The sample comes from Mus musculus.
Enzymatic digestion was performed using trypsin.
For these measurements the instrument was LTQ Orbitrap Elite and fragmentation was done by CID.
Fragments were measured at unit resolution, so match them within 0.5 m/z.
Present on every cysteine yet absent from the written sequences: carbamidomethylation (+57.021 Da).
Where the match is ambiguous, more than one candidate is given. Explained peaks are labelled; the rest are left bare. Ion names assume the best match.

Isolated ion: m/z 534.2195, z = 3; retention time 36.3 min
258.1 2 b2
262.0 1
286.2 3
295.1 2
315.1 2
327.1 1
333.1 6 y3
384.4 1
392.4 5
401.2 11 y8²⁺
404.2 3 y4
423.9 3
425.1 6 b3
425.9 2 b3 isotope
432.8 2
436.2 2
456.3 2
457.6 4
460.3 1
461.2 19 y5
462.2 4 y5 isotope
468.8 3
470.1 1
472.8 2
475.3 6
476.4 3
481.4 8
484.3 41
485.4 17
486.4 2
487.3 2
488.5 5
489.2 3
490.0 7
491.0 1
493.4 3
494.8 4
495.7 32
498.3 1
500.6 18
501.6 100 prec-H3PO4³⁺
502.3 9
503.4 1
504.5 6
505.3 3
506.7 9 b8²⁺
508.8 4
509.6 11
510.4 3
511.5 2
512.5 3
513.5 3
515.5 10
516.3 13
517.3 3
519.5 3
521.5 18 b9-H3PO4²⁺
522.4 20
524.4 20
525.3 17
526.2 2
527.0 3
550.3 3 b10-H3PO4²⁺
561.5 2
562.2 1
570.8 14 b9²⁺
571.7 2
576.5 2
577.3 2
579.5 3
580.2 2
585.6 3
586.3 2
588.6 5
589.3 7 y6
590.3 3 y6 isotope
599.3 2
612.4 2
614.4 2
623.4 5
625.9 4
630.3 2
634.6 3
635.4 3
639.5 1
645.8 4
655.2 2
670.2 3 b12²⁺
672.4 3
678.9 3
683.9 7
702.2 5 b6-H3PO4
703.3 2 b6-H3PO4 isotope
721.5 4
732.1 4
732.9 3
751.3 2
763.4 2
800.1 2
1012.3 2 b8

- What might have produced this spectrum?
  1. KES[Phospho]PPT[Phospho]PDQGAASR [0.99]

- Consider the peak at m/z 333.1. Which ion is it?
  You are looking at y3 at m/z 333.1, which corresponds to the last 3 residues (ASR), charge 1+.